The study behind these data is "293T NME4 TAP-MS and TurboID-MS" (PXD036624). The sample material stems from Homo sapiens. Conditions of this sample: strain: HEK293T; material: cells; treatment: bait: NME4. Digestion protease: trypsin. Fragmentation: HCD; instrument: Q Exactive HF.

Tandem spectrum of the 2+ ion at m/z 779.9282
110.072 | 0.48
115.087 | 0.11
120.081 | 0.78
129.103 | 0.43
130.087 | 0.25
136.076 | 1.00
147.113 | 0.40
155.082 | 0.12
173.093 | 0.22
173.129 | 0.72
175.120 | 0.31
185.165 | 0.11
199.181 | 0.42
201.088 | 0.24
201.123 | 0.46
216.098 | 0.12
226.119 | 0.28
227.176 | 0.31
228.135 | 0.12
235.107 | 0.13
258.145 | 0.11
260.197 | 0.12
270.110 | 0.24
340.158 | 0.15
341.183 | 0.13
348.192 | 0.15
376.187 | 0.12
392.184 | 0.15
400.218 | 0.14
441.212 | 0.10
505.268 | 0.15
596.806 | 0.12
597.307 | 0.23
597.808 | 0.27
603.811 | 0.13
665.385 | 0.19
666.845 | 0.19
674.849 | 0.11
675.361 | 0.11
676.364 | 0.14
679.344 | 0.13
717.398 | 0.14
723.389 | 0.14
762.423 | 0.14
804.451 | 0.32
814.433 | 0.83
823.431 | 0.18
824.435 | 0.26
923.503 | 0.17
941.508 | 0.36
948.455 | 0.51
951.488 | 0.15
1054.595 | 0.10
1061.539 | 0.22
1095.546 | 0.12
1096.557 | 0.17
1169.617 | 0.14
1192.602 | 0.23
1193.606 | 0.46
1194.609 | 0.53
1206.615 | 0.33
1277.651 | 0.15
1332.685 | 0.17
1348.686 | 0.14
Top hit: ILYDLHSEVQTLK (0.99)
Chemical formula: C71H115N17O22 | Calculated mass: 1557.8403 Da | Mass error: +1.0 ppm | Matched intensity: 34% | Bonds covered: 8 of 12 | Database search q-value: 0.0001 | From protein: Spindle and kinetochore-associated protein 3 (SKA3, Q8IX90) | Species: Homo sapiens
Assignments:
immonium Y 136.076
immonium H 110.072
y1-H2O 129.103
a2 199.181
y1 147.113
y8 941.508
y7 804.451
b2 227.176
b7-H2O 824.435
y1-NH3 130.087
y11^2 666.845
y8-H2O 923.503
y11 1332.685
b4 505.268
int(LYD) 392.184
y12^2 723.389
y10 1169.617
y2 260.197
y9 1054.595
Probably mixed in: SLFSPQNTLAAPTGHPPTSGVEK/3 at m/z 779.40, with b2 201.123, b3 348.192, y8 814.433, y9 951.488, y12 1206.615, y13 1277.651, y14 1348.686